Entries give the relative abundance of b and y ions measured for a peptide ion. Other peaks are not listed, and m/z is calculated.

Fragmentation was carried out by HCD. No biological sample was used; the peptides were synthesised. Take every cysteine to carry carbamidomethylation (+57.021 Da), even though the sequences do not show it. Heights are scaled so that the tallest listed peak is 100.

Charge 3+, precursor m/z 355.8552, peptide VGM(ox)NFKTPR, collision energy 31
157.097/7 b2
175.119/61 y1
272.172/45 y2
324.695/9 y5++
373.219/61 y3
381.716/32 y6++
455.234/12 y7++
483.745/100 y8++
501.314/62 y4
648.383/39 y5
762.426/55 y6

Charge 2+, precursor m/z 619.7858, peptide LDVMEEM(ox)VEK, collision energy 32
147.113/13 y1
229.118/89 b2
276.155/15 y2
328.187/40 b3
375.224/14 y3
456.196/9 y7++
505.730/11 y8++
522.259/14 y4
651.302/26 y5
780.344/67 y6
864.348/4 b7
911.385/100 y7
1010.453/47 y8
1125.480/38 y9

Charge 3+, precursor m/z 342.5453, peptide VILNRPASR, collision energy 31
175.119/18 y1
213.160/4 b2
262.151/1 y2
293.675/2 y5++
333.188/2 y3
350.696/10 y6++
407.238/100 y7++
430.241/21 y4
463.780/47 y8++

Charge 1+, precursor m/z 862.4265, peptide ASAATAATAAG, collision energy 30
230.114/23 b3
301.151/42 b4
402.198/47 b5
473.235/100 b6
544.273/64 b7
645.320/40 b8
716.357/25 b9
787.394/11 b10

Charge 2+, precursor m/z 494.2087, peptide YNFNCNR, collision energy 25
175.119/16 y1
278.114/52 b2
282.121/2 y4++
289.162/7 y2
355.656/9 y5++
412.677/6 y6++
425.182/6 b3
449.193/30 y3
563.235/40 y4
710.304/100 y5
824.347/38 y6

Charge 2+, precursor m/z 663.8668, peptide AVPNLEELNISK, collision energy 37
147.113/29 y1
171.113/26 b2
234.145/100 y2
347.229/28 y3
461.272/51 y4
574.356/50 y5
578.814/27 y10++
624.335/2 b6
703.398/63 y6
832.441/74 y7
945.525/66 y8
1059.568/60 y9
1156.621/21 y10

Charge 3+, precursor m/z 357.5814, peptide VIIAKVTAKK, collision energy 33
147.113/100 y1
213.160/19 b2
275.208/26 y2
337.732/13 y6++
346.245/13 y3
373.250/13 y7++
429.792/13 y8++
447.293/35 y4
546.361/61 y5
674.456/37 y6
745.493/60 y7
858.577/6 y8

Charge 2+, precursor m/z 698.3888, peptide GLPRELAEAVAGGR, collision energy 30
171.113/44 b2
175.119/54 y1
289.162/10 y3
360.199/24 y4
424.267/22 b4
459.267/10 y5
469.259/17 b9++
518.793/7 b10++
530.305/100 y6
553.309/20 b5
613.336/100 y12++
659.347/24 y7
730.384/41 y8
737.430/7 b7
843.468/41 y9
866.473/76 b8
937.510/37 b9
972.511/66 y10
1036.579/54 b10
1107.616/37 b11
1164.637/17 b12
1221.659/34 b13

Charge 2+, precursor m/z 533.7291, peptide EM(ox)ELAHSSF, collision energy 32
166.086/100 y1
253.118/31 y2
277.085/19 b2
340.150/8 y3
406.128/6 b3
477.209/61 y4
548.246/69 y5
661.330/37 y6
790.373/66 y7

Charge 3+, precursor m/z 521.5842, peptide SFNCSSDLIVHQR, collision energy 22
235.108/14 b2
270.156/2 y4++
326.698/1 y5++
349.151/2 b3
383.240/2 y6++
440.236/4 y3
484.270/3 y8++
527.786/16 y9++
539.305/4 y4
607.801/26 y10++
652.389/2 y5
664.822/100 y11++
1054.564/1 y9